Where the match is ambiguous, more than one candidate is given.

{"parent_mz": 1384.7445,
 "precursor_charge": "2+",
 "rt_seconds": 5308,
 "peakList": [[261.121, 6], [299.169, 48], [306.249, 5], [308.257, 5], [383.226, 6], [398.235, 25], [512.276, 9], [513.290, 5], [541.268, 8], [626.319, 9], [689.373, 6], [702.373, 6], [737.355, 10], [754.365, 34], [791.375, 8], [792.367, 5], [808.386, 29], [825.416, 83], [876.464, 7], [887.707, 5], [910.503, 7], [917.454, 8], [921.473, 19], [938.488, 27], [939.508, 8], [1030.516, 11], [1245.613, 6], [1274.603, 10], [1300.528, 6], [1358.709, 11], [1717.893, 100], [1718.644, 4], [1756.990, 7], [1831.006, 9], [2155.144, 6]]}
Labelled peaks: 917.454 y8, 1030.516 y9, 1245.613 y11, 1358.709 y12, 1717.893 y15, 1831.006 y16, 299.169 b2, 398.235 b3, 512.276 b4, 626.319 b5, 754.365 b6, 825.416 b7, 938.488 b8, 737.355 b6-NH3, 808.386 b7-NH3, 921.473 b8-NH3, 910.503 a8, 261.121 int. PY
Rank 1: (+57.02)-LQVNNQALIPYVLNTLNDEDLALK (0.40); or another sequence or form (0.60)
Neutral mass: 2767.474 Da

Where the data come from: Origin (species): Phaeodactylum tricornutum. Sample details: material: cells. Digested with trypsin. Measured on Q Exactive Plus.